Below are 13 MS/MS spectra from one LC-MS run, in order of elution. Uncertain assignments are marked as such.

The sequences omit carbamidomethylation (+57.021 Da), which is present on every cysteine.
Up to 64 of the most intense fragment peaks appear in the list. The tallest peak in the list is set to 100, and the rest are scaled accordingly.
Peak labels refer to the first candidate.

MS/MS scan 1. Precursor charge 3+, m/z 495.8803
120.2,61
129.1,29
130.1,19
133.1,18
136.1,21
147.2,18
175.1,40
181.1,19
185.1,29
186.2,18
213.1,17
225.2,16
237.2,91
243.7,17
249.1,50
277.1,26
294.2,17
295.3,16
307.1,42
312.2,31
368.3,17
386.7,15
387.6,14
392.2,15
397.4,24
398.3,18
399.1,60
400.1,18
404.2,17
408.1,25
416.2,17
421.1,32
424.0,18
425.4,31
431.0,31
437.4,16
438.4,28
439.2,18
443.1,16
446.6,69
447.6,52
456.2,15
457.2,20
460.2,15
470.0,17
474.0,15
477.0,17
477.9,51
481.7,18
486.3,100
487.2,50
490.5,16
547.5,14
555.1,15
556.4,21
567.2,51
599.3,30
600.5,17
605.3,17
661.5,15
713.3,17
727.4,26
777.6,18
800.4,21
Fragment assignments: 175.1 y1; 312.2 y2; 399.1 y3; 486.3 y4; 599.3 y5; 713.3 y6; 800.4 y7; 605.3 y10^2; 277.1 b2; 556.4 y10-H3PO4^2; 460.2 b4-H3PO4; 249.1 a2; 400.1 y3 isotope
Best match: FENS[Phospho]QSNLSSHR (70%); or FENSQS[Phospho]NLSSHR (25%)
Too few site-determining ions to place the modification firmly.
Source protein: Membrane-anchored lipid-binding protein YSP2 (YSP2, Q06681); Position in protein: 502-513

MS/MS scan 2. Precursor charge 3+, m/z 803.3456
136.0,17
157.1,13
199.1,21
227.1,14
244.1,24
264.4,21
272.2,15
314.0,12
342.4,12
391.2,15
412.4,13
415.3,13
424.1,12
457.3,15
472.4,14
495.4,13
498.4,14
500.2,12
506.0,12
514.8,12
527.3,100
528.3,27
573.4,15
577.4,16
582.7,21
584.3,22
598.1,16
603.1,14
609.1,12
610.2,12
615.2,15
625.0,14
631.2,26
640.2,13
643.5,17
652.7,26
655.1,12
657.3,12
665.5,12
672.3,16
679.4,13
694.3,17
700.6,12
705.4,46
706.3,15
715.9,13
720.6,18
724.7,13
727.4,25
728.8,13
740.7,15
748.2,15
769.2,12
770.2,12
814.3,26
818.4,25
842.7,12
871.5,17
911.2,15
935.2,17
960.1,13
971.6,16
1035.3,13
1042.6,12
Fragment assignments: 272.2 y2; 527.3 y5; 640.2 y6; 727.4 y7; 814.3 y8; 1042.6 y10; 740.7 b14^2; 157.1 y1-H2O; 314.0 b3-H3PO4; 528.3 y5 isotope
Best match: S[Phospho]DESAHTSSSPEANNSSLPASPR (50%); or SDESAHTSSS[Phospho]PEANNSSLPASPR (25%); or SDES[Phospho]AHTSSSPEANNSSLPASPR (10%); or SDESAHTSS[Phospho]SPEANNSSLPASPR (5%)
Too few site-determining ions to place the modification firmly.
Source protein: Vacuole transporter chaperone complex subunit 5 (VTC5, P38966); Position in protein: 218-240

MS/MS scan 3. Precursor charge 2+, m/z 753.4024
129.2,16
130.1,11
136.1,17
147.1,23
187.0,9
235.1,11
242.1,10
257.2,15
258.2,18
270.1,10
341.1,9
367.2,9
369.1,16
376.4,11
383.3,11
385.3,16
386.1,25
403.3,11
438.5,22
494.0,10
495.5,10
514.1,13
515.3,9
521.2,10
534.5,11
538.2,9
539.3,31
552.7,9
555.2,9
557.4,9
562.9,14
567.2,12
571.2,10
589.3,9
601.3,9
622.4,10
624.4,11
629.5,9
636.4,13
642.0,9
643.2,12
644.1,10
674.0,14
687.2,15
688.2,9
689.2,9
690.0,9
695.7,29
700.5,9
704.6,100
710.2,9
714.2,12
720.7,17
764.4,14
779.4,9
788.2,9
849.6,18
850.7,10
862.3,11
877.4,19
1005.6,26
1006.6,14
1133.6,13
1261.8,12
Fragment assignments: 147.1 y1; 403.3 y3; 270.1 b2; 369.1 b3; 862.3 b7; 257.2 y2-H2O; 258.2 y2-NH3; 385.3 y3-H2O; 539.3 b5-H3PO4; 636.4 b6-H3PO4; 764.4 b7-H3PO4; 1005.6 b9-H3PO4; 1133.6 b10-H3PO4; 1261.8 b11-H3PO4; 242.1 a2; 129.2 a1 or y1-H2O; 704.6 precursor-H3PO4^2; 1006.6 b9-H3PO4 isotope
Best match: RIVST[Phospho]PQIQQQK (60%); or RIVS[Phospho]TPQIQQQK (40%)
Too few site-determining ions to place the modification firmly.
Source protein: Vacuolar protein sorting-associated protein 53 (VPS53, P47061); Position in protein: 787-798

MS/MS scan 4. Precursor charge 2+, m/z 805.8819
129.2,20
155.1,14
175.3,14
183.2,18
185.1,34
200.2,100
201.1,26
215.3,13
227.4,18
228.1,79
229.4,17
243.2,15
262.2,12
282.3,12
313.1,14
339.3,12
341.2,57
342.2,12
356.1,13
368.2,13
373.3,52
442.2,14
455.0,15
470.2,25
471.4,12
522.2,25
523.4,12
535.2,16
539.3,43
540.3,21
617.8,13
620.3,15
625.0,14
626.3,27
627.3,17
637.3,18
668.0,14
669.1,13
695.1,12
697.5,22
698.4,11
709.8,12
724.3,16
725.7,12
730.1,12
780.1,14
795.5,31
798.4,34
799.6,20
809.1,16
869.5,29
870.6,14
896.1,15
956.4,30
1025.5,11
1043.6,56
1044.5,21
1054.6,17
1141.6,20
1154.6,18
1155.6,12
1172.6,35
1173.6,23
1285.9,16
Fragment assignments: 175.3 y1; 373.3 y3; 637.3 y5; 724.3 y6; 795.5 y7; 1054.6 y10; 1141.6 y11; 228.1 b2; 341.2 b3; 470.2 b4; 620.3 y5-NH3; 798.4 y8-H3PO4; 1043.6 y11-H3PO4; 1172.6 y12-H3PO4; 1285.9 y13-H3PO4; 200.2 a2; 313.1 a3; 442.2 y4-H3PO4 or a4; 522.2 y4-H2O or y11-H3PO4^2; 539.3 b5-H2O or y5-H3PO4; 626.3 y6-H3PO4 or b6-H2O; 697.5 y7-H3PO4 or b7-H2O; 869.5 y9-H3PO4 or b9-H2O; 956.4 b10-H2O or y10-H3PO4; 799.6 y8-H3PO4 isotope; 1044.5 y11-H3PO4 isotope; 1173.6 y12-H3PO4 isotope
Best match: NLLESSATASPS[Phospho]PTR (98%)
Mods: phosphorylation on S12; Source protein: SNF1 protein kinase subunit beta-1 (SIP1, P32578); Position in protein: 189-203

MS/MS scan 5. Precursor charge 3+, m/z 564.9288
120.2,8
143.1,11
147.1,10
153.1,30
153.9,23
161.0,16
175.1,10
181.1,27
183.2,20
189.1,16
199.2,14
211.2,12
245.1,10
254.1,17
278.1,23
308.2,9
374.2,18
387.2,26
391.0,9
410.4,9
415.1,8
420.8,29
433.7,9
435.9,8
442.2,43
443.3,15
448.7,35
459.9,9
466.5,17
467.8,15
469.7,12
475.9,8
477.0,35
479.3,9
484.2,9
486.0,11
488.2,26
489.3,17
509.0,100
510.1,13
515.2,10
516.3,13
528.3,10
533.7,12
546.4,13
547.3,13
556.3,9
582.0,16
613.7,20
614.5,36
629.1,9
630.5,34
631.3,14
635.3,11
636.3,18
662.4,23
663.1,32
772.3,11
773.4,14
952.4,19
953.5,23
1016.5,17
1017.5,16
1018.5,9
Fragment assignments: 175.1 y1; 374.2 y3; 488.2 y4; 635.3 y5; 772.3 y6; 1016.5 y8; 509.0 y8^2; 613.7 y10^2; 662.4 y11^2; 442.2 y11^3; 189.1 b2; 161.0 a2; 120.2 F immonium
Best match: TST[Phospho]PPLPM[Oxidation]HFNAQR (90%)
Mods: phosphorylation on T3 and oxidation on M8; Source protein: cAMP-dependent protein kinase regulatory subunit (BCY1, P07278); Position in protein: 129-142

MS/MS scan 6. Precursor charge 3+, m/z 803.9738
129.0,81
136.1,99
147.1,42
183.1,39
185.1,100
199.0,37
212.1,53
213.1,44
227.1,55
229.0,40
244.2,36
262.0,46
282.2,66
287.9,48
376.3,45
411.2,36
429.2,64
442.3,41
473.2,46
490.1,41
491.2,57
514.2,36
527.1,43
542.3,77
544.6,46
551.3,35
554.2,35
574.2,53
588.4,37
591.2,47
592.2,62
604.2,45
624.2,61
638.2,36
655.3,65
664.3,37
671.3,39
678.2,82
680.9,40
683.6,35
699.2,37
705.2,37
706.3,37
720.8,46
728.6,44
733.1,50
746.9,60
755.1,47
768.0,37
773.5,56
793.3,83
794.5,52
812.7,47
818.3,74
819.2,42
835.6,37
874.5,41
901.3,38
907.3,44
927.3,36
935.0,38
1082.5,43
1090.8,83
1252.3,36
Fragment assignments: 147.1 y1; 262.0 y2; 376.3 y3; 490.1 y4; 591.2 y5; 678.2 y6; 793.3 y7; 907.3 y8; 227.1 b2; 624.2 b5; 638.2 b10^2; 129.0 y1-H2O; 411.2 b4-H3PO4; 655.3 b6-H3PO4; 136.1 Y immonium; 794.5 y7 isotope
Best match: LLS[Phospho]DDEYEDDNNNDSTNNDK (95%)
Mods: phosphorylation on S3; Source protein: RNA polymerase II transcriptional coactivator SUB1 (SUB1, P54000); Position in protein: 117-136

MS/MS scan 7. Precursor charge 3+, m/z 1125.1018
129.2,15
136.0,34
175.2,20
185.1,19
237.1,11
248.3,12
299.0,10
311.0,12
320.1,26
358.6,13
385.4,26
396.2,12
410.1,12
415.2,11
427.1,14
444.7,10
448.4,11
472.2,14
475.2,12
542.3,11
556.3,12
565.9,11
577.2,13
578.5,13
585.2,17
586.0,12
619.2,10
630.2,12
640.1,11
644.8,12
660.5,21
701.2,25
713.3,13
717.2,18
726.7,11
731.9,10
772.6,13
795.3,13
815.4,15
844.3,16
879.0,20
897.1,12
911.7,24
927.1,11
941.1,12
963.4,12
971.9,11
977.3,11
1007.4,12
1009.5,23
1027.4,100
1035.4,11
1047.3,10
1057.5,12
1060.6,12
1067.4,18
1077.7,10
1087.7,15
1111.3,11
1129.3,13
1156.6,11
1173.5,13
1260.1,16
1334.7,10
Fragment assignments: 248.3 y2; 385.4 y3; 472.2 y4; 1057.5 y9; 1067.4 y26^3; 175.2 b2; 129.2 y1-H2O; 971.9 y17-H3PO4^2; 320.1 b3-H2O; 136.0 Y immonium
Best match: SSYS[Phospho]STYYENALT[Phospho]DDDNDDKDNDISHTK (20%); or SSYSS[Phospho]TYYENALT[Phospho]DDDNDDKDNDISHTK (15%); or SSYSST[Phospho]YYENALT[Phospho]DDDNDDKDNDISHTK (10%); or SS[Phospho]YSSTYYENALT[Phospho]DDDNDDKDNDISHTK (5%)
Too few site-determining ions to place the modification firmly.

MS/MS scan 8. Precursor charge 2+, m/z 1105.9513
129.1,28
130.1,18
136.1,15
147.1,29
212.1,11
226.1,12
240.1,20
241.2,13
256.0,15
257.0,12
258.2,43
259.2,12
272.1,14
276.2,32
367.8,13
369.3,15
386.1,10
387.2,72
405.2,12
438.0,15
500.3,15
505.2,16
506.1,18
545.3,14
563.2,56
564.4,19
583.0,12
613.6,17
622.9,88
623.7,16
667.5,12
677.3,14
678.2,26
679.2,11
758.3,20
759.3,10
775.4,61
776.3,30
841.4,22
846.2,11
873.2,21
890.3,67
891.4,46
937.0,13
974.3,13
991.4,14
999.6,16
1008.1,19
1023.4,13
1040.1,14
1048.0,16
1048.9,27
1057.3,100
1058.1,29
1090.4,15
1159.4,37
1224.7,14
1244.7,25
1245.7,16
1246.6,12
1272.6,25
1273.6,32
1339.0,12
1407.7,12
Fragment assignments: 147.1 y1; 276.2 y2; 405.2 y3; 563.2 y5; 678.2 y6; 841.4 y7; 272.1 b2; 387.2 b3; 500.3 b4; 775.4 b6; 890.3 b7; 991.4 b8; 1090.4 b9; 258.2 y2-H2O; 545.3 y5-H2O; 758.3 b6-NH3; 873.2 b7-NH3; 974.3 b8-NH3; 1159.4 b10-H3PO4; 1272.6 b11-H3PO4; 129.1 y1-H2O or a1; 1057.3 precursor-H3PO4^2; 136.1 Y immonium; 564.4 y5 isotope; 679.2 y6 isotope; 759.3 b6-NH3 isotope; 776.3 b6 isotope; 891.4 b7 isotope
Best match: RDDLCDDTVS[Phospho]IYDGTEEK (95%)
Mods: phosphorylation on S10; Source protein: Allantoin permease (DAL4, Q04895); Position in protein: 615-632

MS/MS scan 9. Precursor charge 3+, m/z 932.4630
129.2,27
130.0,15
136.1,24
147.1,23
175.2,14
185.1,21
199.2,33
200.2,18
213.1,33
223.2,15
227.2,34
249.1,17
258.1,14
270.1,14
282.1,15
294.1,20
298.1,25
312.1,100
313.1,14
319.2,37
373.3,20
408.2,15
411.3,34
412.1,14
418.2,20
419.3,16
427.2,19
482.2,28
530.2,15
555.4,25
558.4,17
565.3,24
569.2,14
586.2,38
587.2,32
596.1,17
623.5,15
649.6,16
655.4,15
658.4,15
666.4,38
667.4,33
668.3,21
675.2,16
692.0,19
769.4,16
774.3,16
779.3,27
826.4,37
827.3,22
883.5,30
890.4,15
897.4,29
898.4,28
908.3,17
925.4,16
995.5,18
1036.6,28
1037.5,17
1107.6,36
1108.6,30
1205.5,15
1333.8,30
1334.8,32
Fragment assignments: 147.1 y1; 319.2 y3; 418.2 y4; 565.3 y5; 666.4 y6; 1036.6 y9; 1107.6 y10; 1333.8 y12; 897.4 y17^2; 213.1 b2; 312.1 b3; 411.3 b4; 482.2 b5; 675.2 b13^2; 294.1 b3-H2O; 185.1 a2; 1037.5 y9 isotope; 1108.6 y10 isotope
Best match: DPVVAKQS[Phospho]PTASSNPEAEQITFVTAK (90%)
Mods: phosphorylation on S8; Source protein: DNA repair and recombination protein RAD52 (RAD52, P06778); Position in protein: 295-320

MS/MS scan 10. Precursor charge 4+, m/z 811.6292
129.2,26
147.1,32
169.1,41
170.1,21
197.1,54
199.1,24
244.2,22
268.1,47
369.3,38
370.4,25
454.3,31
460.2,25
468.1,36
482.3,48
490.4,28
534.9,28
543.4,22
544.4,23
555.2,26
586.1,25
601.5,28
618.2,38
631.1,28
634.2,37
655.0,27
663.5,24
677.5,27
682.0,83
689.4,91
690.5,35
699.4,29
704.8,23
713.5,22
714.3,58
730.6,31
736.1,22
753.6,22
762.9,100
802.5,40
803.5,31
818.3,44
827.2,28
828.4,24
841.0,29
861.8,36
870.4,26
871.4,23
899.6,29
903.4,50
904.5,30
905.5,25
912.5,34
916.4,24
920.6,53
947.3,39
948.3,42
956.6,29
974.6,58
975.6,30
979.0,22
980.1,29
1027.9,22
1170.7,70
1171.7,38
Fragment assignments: 147.1 y1; 490.4 y4; 618.2 y5; 689.4 y6; 802.5 y7; 903.4 y8; 974.6 y9; 1170.7 y11; 586.1 y11^2; 818.3 b8; 947.3 b9; 956.6 y9-H2O; 920.6 y18-H3PO4^2; 979.0 b18-H2O^2; 690.5 y6 isotope; 904.5 y8 isotope; 975.6 y9 isotope; 1171.7 y11 isotope
Best match: KGSGEDDEEETETT[Phospho]PTSTVPVATIAQETLK (40%); or KGSGEDDEEET[Phospho]ETTPTSTVPVATIAQETLK (20%); or KGSGEDDEEETET[Phospho]TPTSTVPVATIAQETLK (10%); or KGSGEDDEEETETTPTS[Phospho]TVPVATIAQETLK (10%)
Too few site-determining ions to place the modification firmly.

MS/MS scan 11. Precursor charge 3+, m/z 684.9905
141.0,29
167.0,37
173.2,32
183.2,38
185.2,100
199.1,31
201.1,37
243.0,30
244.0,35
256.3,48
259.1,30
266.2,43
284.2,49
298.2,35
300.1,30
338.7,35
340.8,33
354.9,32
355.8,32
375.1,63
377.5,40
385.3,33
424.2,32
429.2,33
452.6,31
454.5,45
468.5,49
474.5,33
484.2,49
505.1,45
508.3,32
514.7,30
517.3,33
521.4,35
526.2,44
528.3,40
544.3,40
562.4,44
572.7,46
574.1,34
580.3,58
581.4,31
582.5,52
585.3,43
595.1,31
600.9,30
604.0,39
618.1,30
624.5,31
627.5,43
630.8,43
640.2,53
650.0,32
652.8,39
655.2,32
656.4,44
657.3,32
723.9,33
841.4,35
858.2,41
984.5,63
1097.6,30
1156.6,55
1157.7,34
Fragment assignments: 284.2 y2; 526.2 y4; 655.2 y5; 984.5 y8; 1097.6 y9; 173.2 b2; 243.0 b3-NH3; 652.8 precursor-H3PO4^3
Best match: ATSADLT[Phospho]SELETVEELHK (55%); or ATS[Phospho]ADLTSELETVEELHK (30%); or ATSADLTS[Phospho]ELETVEELHK (10%)
Too few site-determining ions to place the modification firmly.
Source protein: Inner nuclear membrane protein HEH2 (HEH2, Q03281); Position in protein: 151-168

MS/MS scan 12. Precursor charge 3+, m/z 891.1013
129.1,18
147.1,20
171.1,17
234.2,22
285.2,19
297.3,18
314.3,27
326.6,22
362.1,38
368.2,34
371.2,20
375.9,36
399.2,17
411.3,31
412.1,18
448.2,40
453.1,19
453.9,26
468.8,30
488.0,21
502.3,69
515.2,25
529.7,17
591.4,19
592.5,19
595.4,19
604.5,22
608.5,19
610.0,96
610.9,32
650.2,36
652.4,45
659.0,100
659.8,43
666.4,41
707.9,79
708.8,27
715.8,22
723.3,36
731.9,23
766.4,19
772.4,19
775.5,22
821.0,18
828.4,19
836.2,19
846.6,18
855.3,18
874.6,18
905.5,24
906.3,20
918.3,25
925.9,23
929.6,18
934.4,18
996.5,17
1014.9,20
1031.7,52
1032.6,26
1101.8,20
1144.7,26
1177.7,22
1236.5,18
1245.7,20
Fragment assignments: 147.1 y1; 234.2 y2; 448.2 y4; 775.5 y7; 846.6 y8; 1031.7 y10; 1144.7 y11; 285.2 b2; 375.9 b5^2; 411.3 b6^2; 934.4 b7; 650.2 b10^2; 707.9 b11^2; 821.0 b13^2; 828.4 y8-H2O; 368.2 b3-H3PO4; 595.4 b4-H2O; 652.4 b5-H3PO4; 723.3 b6-H3PO4; 502.3 b8-H3PO4^2; 659.0 b11-H3PO4^2; 715.8 b12-H3PO4^2; 129.1 a1 or y1-H2O; 1032.6 y10 isotope
Best match: RQT[Phospho]FHALS[Phospho]PTDLINAANNVTLSK (98%)
Mods: phosphorylation on T3 and phosphorylation on S8; Source protein: Pumilio homology domain family member 4 (PUF4, P25339); Position in protein: 203-225

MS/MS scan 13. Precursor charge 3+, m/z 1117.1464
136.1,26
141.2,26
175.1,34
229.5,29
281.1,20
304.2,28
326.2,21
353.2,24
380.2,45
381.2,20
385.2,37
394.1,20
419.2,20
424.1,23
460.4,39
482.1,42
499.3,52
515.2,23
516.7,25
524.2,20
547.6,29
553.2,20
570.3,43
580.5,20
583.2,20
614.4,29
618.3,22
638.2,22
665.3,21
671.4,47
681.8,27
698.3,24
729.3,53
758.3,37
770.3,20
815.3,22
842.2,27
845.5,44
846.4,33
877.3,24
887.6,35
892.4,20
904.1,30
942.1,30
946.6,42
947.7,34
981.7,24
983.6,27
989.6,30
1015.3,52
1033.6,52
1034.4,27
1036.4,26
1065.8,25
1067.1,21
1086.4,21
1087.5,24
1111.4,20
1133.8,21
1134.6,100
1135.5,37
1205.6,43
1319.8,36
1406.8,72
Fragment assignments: 175.1 y1; 385.2 y3; 499.3 y4; 570.3 y5; 671.4 y6; 758.3 y7; 845.5 y8; 946.6 y9; 1033.6 y10; 1134.6 y11; 1205.6 y12; 1406.8 y14; 981.7 y19^2; 553.2 y5-NH3; 1087.5 y21-H2O^2; 380.2 b3-H3PO4; 614.4 b5-H3PO4; 729.3 b6-H3PO4; 1319.8 y13 or y25^2; 1111.4 precursor-H2O^3; 136.1 Y immonium; 1034.4 y10 isotope; 1135.5 y11 isotope
Best match: FYS[Phospho]YADMLSDDNNNNVSNATSTSSTANPLR (60%); or FYSYADMLS[Phospho]DDNNNNVSNATSTSSTANPLR (35%)
Too few site-determining ions to place the modification firmly.
Source protein: Protein VHS2 (VHS2, P40463); Position in protein: 200-229

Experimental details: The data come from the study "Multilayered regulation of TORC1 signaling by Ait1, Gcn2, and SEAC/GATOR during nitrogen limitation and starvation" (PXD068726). The sample derives from Saccharomyces cerevisiae. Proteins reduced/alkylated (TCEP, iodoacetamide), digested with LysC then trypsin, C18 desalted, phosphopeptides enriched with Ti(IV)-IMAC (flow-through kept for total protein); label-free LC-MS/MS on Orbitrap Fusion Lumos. Proteins were proteolysed with trypsin. Acquisition was done on Orbitrap Fusion Lumos. Expect fragment mass errors of up to 0.5 m/z.